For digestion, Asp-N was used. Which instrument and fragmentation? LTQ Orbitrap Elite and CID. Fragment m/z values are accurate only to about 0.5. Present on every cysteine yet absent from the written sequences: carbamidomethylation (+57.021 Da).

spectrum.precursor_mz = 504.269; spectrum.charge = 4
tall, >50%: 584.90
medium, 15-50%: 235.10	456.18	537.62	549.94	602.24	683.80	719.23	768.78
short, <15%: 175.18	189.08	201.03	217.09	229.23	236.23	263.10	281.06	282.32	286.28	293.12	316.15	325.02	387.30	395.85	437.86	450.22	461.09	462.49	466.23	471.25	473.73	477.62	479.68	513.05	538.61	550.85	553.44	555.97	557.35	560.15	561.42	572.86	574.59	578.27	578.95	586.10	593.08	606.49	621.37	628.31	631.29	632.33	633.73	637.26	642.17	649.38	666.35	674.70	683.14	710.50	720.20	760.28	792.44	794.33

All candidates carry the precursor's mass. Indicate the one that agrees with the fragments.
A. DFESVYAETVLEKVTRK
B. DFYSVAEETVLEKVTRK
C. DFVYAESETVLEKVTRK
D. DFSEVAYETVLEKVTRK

Option D. Match counts for b and y ions: 15 for A, 12 for B, 10 for C and 18 for D.

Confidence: 99%
Annotated peaks: a(2) = 235.10 | b(2) = 263.10 | y(11) 3+ = 456.18 | b(4)-H2O = 461.09 | y(9) 2+ = 537.62 | b(5)-H2O = 560.15 | b(5) = 578.27 | y(15) 3+ = 584.90 | y(10) 2+ = 602.24 | b(6) = 649.38 | y(11)-H2O 2+ or y(11)-NH3 2+ = 674.70 | y(11) 2+ = 683.80 | y(12) 2+ = 719.23 | y(13) 2+ = 768.78